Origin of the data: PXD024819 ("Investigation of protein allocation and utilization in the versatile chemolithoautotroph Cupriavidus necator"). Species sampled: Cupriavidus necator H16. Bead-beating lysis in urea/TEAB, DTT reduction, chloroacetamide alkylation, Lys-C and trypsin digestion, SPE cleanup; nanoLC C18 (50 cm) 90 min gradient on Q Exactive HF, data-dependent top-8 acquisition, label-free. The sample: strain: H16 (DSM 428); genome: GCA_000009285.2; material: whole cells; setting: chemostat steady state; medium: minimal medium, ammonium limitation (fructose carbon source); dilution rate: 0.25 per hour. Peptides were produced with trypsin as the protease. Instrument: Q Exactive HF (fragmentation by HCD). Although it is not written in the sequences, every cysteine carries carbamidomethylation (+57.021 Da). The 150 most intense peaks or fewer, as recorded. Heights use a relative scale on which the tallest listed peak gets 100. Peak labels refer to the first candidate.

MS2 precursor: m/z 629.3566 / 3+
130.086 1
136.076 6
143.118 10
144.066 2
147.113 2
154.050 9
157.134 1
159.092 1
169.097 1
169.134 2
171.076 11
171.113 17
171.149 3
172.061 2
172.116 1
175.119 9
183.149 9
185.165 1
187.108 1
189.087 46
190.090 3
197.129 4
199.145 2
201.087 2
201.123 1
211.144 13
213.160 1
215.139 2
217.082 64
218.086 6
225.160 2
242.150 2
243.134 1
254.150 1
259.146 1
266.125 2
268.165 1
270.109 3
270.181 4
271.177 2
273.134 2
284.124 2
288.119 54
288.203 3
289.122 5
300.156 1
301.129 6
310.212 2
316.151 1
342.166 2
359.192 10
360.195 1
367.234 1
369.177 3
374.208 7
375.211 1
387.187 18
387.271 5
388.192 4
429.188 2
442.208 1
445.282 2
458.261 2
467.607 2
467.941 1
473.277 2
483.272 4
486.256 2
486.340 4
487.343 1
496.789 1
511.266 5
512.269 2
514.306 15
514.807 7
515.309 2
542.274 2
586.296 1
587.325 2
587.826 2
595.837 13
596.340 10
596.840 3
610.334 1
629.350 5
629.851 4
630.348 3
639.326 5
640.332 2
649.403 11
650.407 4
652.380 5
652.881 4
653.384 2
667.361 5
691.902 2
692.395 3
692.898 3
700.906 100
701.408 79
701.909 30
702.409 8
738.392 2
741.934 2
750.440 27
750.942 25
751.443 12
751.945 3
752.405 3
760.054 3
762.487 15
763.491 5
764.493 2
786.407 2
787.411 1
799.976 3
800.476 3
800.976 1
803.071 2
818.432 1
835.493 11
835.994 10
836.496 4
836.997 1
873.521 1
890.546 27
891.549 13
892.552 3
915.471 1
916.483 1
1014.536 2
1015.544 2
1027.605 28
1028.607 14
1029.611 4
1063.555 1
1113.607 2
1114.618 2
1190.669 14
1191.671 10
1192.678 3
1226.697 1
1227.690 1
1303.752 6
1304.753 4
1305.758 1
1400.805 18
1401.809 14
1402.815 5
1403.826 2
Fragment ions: y1 +R (175.119) | y2 +L (288.203) | y3 +V (387.271) | y4 +V (486.340) | y5 +Y (649.403) | y6 +I (762.487) | y7 +Q (890.546) | y8 +H (1027.605) | y8++ (514.306) | y9 +Y (1190.669) | y9++ (595.837) | y10 +L (1303.752) | y10++ (652.380) | y11 +P (1400.805) | y11++ (700.906) | y12++ +V (750.440) | y13++ +V (799.976) | y14++ +A (835.493) | b2 +SE (217.082) | b3 +A (288.119) | b4 +V (387.187) | b5 +V (486.256) | y2-NH3 (271.177) | y7-NH3 (873.521) | y9-NH3++ (587.325) | y11-NH3++ (692.395) | y12-NH3++ (741.934) | b3-H2O (270.109) | b4-H2O (369.177) | a2 (189.087) | a4 (359.192) | a5 (458.261) | internal AV-CO (143.118) | internal VP-CO (169.134) | internal AV (171.113) | internal VV-CO (171.149) | internal PL-CO (183.149) | internal VL-CO (185.165) | internal VP (197.129) | internal VV (199.145) | internal EA (201.087) | internal PL (211.144) | internal VL (213.160) | internal QI (242.150) | internal HQ (266.125) | internal AVV (270.181) | internal YH-CO (273.134) | internal EAV (300.156) | internal YH (301.129) | internal VPL (310.212) | internal AVVP (367.234) | internal PLY (374.208) | internal YHQ (429.188) | internal VPLY (473.277) | internal PLYH (511.266) | internal LYHQ (542.274) | internal PLYHQ (639.326) | internal PLYHQI (752.405) | imm. Y (136.076) | internal AV M+1 (172.116) | a2 M+1 (190.090) | b2 M+1 (218.086) | b3 M+1 (289.122) | a4 M+1 (360.195) | internal PLY M+1 (375.211) | b4 M+1 (388.192) | y4 M+1 (487.343) | internal PLYH M+1 (512.269) | y8++ M+1 (514.807) | y8++ M+2 (515.309) | y9-NH3++ M+1 (587.826) | y9++ M+1 (596.340) | y9++ M+2 (596.840) | internal PLYHQ M+1 (640.332) | y5 M+1 (650.407) | y10++ M+1 (652.881) | y10++ M+2 (653.384) | y11-NH3++ M+1 (692.898) | y11++ M+1 (701.408) | y11++ M+2 (701.909) | y11++ M+3 (702.409) | y12++ M+1 (750.942) | y12++ M+2 (751.443) | y12++ M+3 (751.945) | y6 M+1 (763.491) | y6 M+2 (764.493) | y13++ M+1 (800.476) | y13++ M+2 (800.976) | y14++ M+1 (835.994) | y14++ M+2 (836.496) | y14++ M+3 (836.997) | y7 M+1 (891.549) | y7 M+2 (892.552) | y8 M+1 (1028.607) | y8 M+2 (1029.611) | y9 M+1 (1191.671) | y9 M+2 (1192.678) | y10 M+1 (1304.753) | y10 M+2 (1305.758) | y11 M+1 (1401.809) | y11 M+2 (1402.815) | y11 M+3 (1403.826)
Proposed peptide: SEAVVPLYHQIYVVLR
Est. probability: 99%
Other candidates: none found
Mods: none
Monoisotopic mass: 1885.0462 Da
Precursor error: +1.0 ppm
Bonds covered: 14 of 15
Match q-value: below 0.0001
Organism: Cupriavidus necator
Precursor neutral mass: 1885.048 Da